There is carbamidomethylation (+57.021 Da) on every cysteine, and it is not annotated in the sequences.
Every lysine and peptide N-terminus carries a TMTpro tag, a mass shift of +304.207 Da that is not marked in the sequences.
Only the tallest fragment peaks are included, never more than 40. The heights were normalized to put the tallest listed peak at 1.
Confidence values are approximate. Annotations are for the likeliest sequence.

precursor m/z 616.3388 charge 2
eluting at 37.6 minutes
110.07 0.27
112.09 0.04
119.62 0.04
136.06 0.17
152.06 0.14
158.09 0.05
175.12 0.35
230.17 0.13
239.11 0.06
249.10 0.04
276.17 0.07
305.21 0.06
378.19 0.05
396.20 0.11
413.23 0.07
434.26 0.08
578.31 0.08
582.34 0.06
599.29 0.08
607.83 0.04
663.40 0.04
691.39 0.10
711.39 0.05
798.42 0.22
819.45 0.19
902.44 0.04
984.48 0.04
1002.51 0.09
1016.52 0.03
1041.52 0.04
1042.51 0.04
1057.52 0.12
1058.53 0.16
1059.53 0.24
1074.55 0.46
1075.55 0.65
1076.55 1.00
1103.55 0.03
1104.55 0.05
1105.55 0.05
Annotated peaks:
- y1, 175.12
- H immonium, 110.07
- y7, 798.42
- b5, 819.45
- y3-NH3, 396.20
- b4, 691.39
- b3, 578.31
- b1, 434.26
- y3, 413.23
- y2, 276.17
- cleaved tag, 305.21
- y1-NH3, 158.09
- y6, 711.39
- R-NH3 immonium, 112.09
- a4, 663.40
- precursor-NH3++, 607.83
Sequence: ESGLQHTR
How sure: 99%
Alternatives: none
Modifications: only the fixed ones | Error: -0.9 ppm | Intensity explained: 32% | Bond coverage: 7 of 7 | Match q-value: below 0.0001 | From protein: Plakophilin-2 (PKP2, Q99959) | Precursor neutral mass: 1230.663 Da | Residues whose order the peaks leave open: none

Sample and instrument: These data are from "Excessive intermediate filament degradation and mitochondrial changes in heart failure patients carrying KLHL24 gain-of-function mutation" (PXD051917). Species: Homo sapiens. Proteolytic enzyme: trypsin. Fragmentation was carried out by HCD, with Orbitrap Exploris 480 as the instrument.